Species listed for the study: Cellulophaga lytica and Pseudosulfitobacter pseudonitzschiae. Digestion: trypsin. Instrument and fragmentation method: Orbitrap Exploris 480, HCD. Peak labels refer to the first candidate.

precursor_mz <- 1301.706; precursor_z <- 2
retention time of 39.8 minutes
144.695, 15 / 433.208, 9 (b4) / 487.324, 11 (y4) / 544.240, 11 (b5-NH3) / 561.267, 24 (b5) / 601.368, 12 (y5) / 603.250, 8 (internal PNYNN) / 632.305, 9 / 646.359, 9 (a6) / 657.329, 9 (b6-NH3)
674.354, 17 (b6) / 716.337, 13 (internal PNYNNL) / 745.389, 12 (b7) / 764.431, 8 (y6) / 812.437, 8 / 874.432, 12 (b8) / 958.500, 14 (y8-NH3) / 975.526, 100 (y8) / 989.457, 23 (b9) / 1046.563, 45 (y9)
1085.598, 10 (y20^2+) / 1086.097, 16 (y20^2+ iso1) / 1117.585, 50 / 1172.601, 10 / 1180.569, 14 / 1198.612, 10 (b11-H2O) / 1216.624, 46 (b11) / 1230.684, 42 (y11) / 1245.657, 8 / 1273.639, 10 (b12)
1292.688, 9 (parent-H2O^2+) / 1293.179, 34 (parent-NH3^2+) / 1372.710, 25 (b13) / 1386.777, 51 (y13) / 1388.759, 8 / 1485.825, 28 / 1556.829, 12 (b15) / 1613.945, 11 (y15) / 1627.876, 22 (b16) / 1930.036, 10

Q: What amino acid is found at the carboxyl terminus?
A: K (lysine).

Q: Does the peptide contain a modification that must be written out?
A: No modification to report.

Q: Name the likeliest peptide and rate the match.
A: IGFDQIAEDKVGVLAAPNYNNLLK - firm

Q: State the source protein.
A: starch synthase (Celly_1050, F0RES4, Cellulophaga lytica), residues 192 to 215.

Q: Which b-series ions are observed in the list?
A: b4, b5, b6, b7, b8, b9, b11, b12, b13, b15 and b16.

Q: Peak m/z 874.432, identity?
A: m/z 874.432 corresponds to b8, i.e. the first 8 residues (IGFDQIAE), charge 1+.